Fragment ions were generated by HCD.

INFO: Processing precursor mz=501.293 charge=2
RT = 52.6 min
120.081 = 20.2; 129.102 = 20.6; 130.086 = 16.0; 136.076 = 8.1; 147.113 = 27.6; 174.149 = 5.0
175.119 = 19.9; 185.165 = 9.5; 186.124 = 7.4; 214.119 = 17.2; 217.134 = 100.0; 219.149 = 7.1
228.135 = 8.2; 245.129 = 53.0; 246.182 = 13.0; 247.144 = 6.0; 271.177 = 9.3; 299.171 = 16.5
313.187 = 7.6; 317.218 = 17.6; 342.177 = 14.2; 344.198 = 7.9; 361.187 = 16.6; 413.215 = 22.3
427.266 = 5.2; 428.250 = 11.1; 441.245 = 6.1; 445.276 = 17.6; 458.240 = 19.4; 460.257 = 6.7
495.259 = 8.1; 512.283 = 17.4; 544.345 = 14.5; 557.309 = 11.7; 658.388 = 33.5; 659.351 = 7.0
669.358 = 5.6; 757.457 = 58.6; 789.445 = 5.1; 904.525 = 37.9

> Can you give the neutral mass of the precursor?
Mass (neutral) 1000.571 Da, computed as (m/z − 1.00728) × 2.

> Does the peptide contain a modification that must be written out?
Nope.

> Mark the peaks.
y(1) +K: 147.113
y(2) +V: 246.182
y(3) +A: 317.218
y(4) +Q: 445.276
y(5) +V: 544.345
y(6) +N: 658.388
y(7) +V: 757.457
y(8) +F: 904.525
b(2) +PF: 245.129
b(3) +V: 344.198
b(4) +N: 458.240
b(5) +V: 557.309
y(1)-H2O: 129.102
y(1)-NH3: 130.086
y(4)-H2O: 427.266
y(4)-NH3: 428.250
a(2): 217.134
int. VN-CO: 186.124
int. VN: 214.119
int. FV-CO: 219.149
int. VQ: 228.135
int. FV: 247.144
int. VQA: 299.171
int. VNV: 313.187
int. NVQ: 342.177
int. FVN: 361.187
int. NVQA: 413.215
int. VNVQ: 441.245
int. FVNV: 460.257
imm(F): 120.081

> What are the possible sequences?
PFVNVQAVK
Estimated confidence: 99%
Could also be: none close

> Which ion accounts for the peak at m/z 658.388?
m/z: 658.388 | Ion: y(6) | Description: the last 6 residues (NVQAVK), charge 1+

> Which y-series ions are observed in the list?
y1, y2, y3, y4, y5, y6, y7 and y8.

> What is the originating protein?
Carboxypeptidase A2 (CPA2, P48052), residues 70 to 78.